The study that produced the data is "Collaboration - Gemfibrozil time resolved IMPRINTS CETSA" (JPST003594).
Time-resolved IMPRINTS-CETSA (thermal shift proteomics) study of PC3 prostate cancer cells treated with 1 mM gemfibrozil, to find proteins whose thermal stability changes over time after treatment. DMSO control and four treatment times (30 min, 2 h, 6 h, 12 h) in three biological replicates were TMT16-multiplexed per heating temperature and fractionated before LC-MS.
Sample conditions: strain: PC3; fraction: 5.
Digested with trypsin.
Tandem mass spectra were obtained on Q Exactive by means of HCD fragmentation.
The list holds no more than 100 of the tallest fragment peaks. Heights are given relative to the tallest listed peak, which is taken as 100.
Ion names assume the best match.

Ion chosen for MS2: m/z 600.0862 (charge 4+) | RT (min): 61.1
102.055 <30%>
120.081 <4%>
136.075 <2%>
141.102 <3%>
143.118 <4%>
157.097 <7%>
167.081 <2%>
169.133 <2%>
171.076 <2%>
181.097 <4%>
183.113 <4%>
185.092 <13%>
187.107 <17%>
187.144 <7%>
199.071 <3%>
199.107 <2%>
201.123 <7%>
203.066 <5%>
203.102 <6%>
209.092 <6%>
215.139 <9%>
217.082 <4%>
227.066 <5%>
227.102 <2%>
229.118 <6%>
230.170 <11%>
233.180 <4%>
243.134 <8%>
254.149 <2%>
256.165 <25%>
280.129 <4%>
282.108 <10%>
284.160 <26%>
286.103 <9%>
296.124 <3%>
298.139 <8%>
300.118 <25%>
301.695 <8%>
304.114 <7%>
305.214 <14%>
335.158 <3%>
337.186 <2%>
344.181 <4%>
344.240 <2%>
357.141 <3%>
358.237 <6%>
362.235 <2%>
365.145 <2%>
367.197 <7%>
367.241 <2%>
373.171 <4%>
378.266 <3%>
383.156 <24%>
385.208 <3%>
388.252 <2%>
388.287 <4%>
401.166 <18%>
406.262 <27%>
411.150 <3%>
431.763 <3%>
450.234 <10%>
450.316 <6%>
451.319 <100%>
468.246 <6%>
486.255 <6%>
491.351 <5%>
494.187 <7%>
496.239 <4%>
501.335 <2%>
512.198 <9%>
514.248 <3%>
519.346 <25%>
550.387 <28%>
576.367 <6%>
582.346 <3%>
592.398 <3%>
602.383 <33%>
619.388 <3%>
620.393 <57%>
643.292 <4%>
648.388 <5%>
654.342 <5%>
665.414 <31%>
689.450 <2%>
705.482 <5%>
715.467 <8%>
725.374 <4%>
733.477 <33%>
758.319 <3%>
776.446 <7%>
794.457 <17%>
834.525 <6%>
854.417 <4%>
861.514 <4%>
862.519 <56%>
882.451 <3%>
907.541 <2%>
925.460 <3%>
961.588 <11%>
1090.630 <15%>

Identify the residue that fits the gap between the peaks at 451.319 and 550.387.
The gap amounts to 99.068; the matching residue is valine (V) at residue mass 99.068.

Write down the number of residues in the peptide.
16 residues long.

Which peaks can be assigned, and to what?
451.319: y1 +K(+304.21), 550.387: y2 +V, 665.414: y3 +N(+0.98), 794.457: y4 +E, 907.541: y5 +I, 406.262: b1 +(+304.21)-T, 519.346: b2 +I, 620.393: b3 +T, 733.477: b4 +L, 862.519: b5 +E, 961.588: b6 +V, 1090.630: b7 +E, 648.388: y3-NH3, 776.446: y4-H2O, 501.335: b2-H2O, 602.383: b3-H2O, 715.467: b4-H2O, 378.266: a1, 491.351: a2, 592.398: a3, 705.482: a4, 834.525: a5, 157.097: int(PS-CO), 167.081: int(PS-H2O), 185.092: int(PS), 187.144: int(IT-CO), 199.071: int(DT-H2O), 199.107: int(EP-CO), 201.123: int(EV-CO), 203.066: int(SD), 209.092: int(EP-H2O), 215.139: int(IT), 217.082: int(DT), 227.102: int(EP), 229.118: int(EV), 243.134: int(LE), 282.108: int(PSD-H2O), 286.103: int(SDT-H2O), 300.118: int(PSD), 304.114: int(SDT), 344.181: int(TLE), 401.166: int(PSDT), 514.248: int(PSDTI), 643.292: int(PSDTIE), 102.055: imm E, 305.214: intact tag

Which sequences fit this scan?
(+304.21)-TITLEVEPSDTIEN(+0.98)VK(+304.21) (confidence 99%)